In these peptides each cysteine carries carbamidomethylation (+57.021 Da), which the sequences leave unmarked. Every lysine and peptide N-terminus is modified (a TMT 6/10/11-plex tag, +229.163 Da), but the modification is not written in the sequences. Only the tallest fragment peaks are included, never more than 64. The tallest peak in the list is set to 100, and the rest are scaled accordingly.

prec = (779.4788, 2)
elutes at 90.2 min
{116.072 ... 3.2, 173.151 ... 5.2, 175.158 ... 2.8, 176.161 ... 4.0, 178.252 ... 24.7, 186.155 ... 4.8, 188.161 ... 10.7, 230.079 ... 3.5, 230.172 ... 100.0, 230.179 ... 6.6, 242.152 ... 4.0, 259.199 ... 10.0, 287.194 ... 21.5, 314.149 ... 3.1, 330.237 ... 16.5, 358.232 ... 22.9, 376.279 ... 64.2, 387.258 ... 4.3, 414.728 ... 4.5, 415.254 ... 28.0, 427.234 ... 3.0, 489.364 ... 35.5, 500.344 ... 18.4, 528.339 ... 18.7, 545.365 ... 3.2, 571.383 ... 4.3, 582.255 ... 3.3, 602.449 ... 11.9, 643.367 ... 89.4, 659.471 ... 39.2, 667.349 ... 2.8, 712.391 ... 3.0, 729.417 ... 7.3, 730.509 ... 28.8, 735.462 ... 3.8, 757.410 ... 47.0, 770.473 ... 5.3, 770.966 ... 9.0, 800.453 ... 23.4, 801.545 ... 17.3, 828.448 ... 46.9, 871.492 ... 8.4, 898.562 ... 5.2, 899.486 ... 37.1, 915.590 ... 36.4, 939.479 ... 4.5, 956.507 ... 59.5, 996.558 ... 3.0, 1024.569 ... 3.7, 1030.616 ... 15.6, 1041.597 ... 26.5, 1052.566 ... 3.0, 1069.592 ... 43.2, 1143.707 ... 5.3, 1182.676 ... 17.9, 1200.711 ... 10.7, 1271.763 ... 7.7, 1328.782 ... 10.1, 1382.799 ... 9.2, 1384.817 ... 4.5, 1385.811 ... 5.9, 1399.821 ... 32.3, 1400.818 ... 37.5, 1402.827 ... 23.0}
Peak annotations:
376.279: y1
489.364: y2
602.449: y3
659.471: y4
730.509: y5
801.545: y6
915.590: y7
1030.616: y8
1143.707: y9
1271.763: y11
287.194: b1
358.232: b2
415.254: b3
528.339: b4
643.367: b5
757.410: b6
828.448: b7
899.486: b8
956.507: b9
1069.592: b10
1182.676: b11
898.562: y7-NH3
939.479: b9-NH3
1052.566: b10-NH3
259.199: a1
330.237: a2
387.258: a3
500.344: a4
729.417: a6
800.453: a7
871.492: a8
1041.597: a10
770.473: p-H2O²⁺
770.966: p-NH3²⁺
230.079: DN internal
242.152: AGL internal
314.149: NAAG internal
230.172: tag ion
Peptide call: GAGLDNAAGLLK
Estimated confidence: 0.99
Mods: only the fixed ones | Elemental formula: C63[13C]8H122N16[15N]2O20 | Monoisotopic mass: 1556.9292 Da | Precursor mass error: +8.9 ppm | Share of listed intensity explained: 80% | Bonds covered: 11 of 11 | Protein match: Methylenetetrahydrofolate--tRNA-(uracil-5-)-methyltransferase TrmFO (trmFO, Q24UF0) | Protein's organism: Desulfitobacterium hafniense | Neutral mass: 1556.943 Da | Order not fixed by the main ion series: none

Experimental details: Species sampled: Desulfitobacterium hafniense DCB-2. Sample details: strain: DCB-2; material: cells; extract: OFF-Gel peptide fraction; fraction: 06. Digestion enzyme: trypsin. Recorded with HCD fragmentation (instrument: Orbitrap Fusion Lumos).